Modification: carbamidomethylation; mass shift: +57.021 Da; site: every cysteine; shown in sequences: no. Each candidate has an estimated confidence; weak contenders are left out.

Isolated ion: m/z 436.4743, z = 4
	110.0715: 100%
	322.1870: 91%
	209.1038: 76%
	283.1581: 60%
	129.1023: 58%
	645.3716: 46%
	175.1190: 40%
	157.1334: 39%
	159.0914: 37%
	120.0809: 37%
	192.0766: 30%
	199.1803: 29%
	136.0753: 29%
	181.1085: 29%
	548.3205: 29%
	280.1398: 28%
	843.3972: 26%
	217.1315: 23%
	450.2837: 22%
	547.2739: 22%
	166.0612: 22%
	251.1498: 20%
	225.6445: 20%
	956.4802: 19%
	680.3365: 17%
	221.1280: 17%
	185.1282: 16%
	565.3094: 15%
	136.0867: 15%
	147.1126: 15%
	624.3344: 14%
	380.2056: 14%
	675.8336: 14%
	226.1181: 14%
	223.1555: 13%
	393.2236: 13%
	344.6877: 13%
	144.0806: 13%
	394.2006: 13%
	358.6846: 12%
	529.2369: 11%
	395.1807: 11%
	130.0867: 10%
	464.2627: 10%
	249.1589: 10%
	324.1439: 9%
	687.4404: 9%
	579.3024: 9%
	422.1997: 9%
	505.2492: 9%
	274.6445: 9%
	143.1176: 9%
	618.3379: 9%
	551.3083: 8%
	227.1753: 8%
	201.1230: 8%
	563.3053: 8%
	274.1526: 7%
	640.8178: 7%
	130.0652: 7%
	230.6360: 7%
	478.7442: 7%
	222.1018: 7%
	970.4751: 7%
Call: AHALAWHLYDDKFR
Confidence in the match: 0.99
Lower-ranked matches: none found
Mods: none
Calculated monoisotopic mass: 1741.8689 Da
Mass error: -0.4 ppm
Explained intensity: 65%
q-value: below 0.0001
Organism: Mus musculus
Assigned peaks: {"immonium H": 110.0715, "y2": 322.1870, "b2": 209.1038, "y4²⁺": 283.1581, "y1": 175.1190, "int(AL-CO)": 157.1334, "immonium W": 159.0914, "immonium F": 120.0809, "immonium Y": 136.0753, "a2": 181.1085, "b3": 280.1398, "y6": 843.3972, "y3-NH3²⁺": 217.1315, "y3": 450.2837, "y8²⁺": 547.2739, "int(HL)": 251.1498, "y3²⁺": 225.6445, "y7": 956.4802, "y5": 680.3365, "int(AL)": 185.1282, "y4": 565.3094, "y10²⁺": 675.8336, "int(HL-CO)": 223.1555, "b4": 393.2236, "b7²⁺": 394.2006, "int(HLYD)": 529.2369, "int(AWH)": 395.1807, "b5": 464.2627, "int(WH)": 324.1439, "y6²⁺": 422.1997, "y4-NH3²⁺": 274.6445, "y4-H2O²⁺": 274.1526, "y7²⁺": 478.7442}

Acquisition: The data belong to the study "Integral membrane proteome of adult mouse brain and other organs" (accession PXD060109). Sampled organism(s): Mus musculus. The sample: genotype: wild type; material: kidney; extract: integral membrane fraction (carbonate-extracted); time: adult. The protein sample was treated with trypsin for digestion.